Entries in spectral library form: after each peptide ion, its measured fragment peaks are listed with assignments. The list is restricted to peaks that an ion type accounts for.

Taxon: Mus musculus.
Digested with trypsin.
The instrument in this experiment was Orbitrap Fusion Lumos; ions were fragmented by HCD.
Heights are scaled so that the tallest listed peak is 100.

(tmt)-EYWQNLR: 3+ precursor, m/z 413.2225
136.076[25] = Imm-Y, 158.092[10] = y1-NH3,
159.092[97] = Imm-W, 175.119[31] = y1,
200.139[8] = NL-CO internal, 228.134[3] = NL internal,
230.170[34] = tag ion, 271.177[5] = y2-NH3,
288.203[10] = y2, 331.218[35] = a1,
359.213[100] = b1, 385.220[8] = y3-NH3,
402.246[25] = y3, 494.281[37] = a2,
512.294[4] = y4-H2O, 513.278[26] = y4-NH3,
522.276[51] = b2, 530.304[25] = y4,
680.360[6] = a3
ID confidence: very strong

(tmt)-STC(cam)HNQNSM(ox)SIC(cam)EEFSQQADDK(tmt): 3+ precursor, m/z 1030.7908
230.170[58] = tag ion, 290.081[14] = C(cam)E internal,
376.276[100] = y1, 415.195[20] = b5++,
419.123[30] = C(cam)EE internal, 479.224[31] = b6++,
491.303[65] = y2, 536.245[23] = b7++,
570.757[16] = b8-H2O++, 571.255[16] = b8-H2O++ M+1,
578.281[37] = b3, 579.761[22] = b8++,
606.330[53] = y3, 653.279[14] = b9++,
677.366[71] = y4, 687.345[23] = a4,
687.790[26] = b10-H2O++, 688.290[33] = b10-H2O++ M+1,
696.795[16] = b10++, 715.339[50] = b4,
788.401[22] = y5-NH3, 805.424[46] = y5,
829.382[42] = b5, 916.457[20] = y6-NH3,
933.482[24] = y6, 957.440[27] = b6,
1020.515[70] = y7, 1071.481[29] = b7,
1167.582[33] = y8, 1296.626[14] = y9,
1297.628[17] = y9 M+1, 1425.663[14] = y10,
1585.696[17] = y11, 1586.698[22] = y11 M+1
ID confidence: very strong

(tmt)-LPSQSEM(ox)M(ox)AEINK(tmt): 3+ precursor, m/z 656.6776
219.080[7] = M(ox)A internal, 230.170[56] = tag ion,
259.075[6] = EM(ox)-H2O internal, 277.085[10] = EM(ox) internal,
295.078[9] = M(ox)M(ox) internal, 315.259[15] = a1,
343.254[58] = b1, 346.107[7] = SEM(ox)-H2O internal,
348.122[6] = M(ox)AE internal, 364.117[11] = SEM(ox) internal,
376.276[38] = y1, 473.292[12] = y2-NH3,
490.319[100] = y2, 509.329[8] = b3-H2O,
527.339[22] = b3, 603.403[82] = y3,
637.388[7] = b4-H2O, 714.435[20] = y4-H2O,
724.419[22] = b5-H2O, 732.445[57] = y4,
742.430[36] = b5, 785.471[6] = y5-H2O,
803.482[41] = y5, 843.477[15] = a6,
853.461[9] = b6-H2O, 871.472[73] = b6,
886.519[13] = y6-CH4SO, 954.510[11] = b7-CH4SO,
1018.506[21] = b7
ID confidence: very strong

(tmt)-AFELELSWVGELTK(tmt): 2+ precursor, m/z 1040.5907
120.081[17] = Imm-F, 230.170[100] = tag ion,
273.212[14] = a1, 301.207[32] = b1,
376.275[65] = y1, 448.276[20] = b2,
477.323[19] = y2, 577.318[50] = b3,
590.408[19] = y3, 690.402[26] = b4,
776.472[38] = y5, 791.451[12] = a5,
819.445[57] = b5, 875.539[19] = y6,
932.529[36] = b6, 1001.550[20] = b7-H2O,
1019.561[39] = b7, 1031.588[17] = parent-H2O++,
1061.618[17] = y7, 1148.650[24] = y8,
1187.629[19] = b8-H2O, 1261.738[18] = y9,
1304.710[11] = b9
ID confidence: very strong

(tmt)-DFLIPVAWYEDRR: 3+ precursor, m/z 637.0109
159.092[12] = Imm-W, 166.114[30] = y2++,
169.134[11] = PV-CO internal, 175.119[20] = y1,
197.129[8] = PV internal, 230.170[5] = tag ion,
268.166[9] = PVA internal, 314.194[6] = y2-NH3,
331.220[13] = y2, 345.197[15] = b1,
462.720[5] = y6++, 464.271[10] = a2,
492.266[48] = b2, 498.239[4] = y7++,
577.355[16] = a3, 596.299[13] = y9++,
605.350[100] = b3, 690.439[9] = a4,
718.434[81] = b4, 720.342[4] = y5-H2O,
721.327[7] = y5-NH3, 782.917[6] = y12++,
907.406[7] = y6-NH3, 914.555[7] = b6,
977.458[5] = y7-H2O, 978.443[15] = y7-NH3,
985.591[6] = b7, 995.469[6] = y7,
1077.511[6] = y8-NH3, 1173.579[10] = y9-H2O,
1174.564[16] = y9-NH3, 1191.589[9] = y9
ID confidence: very strong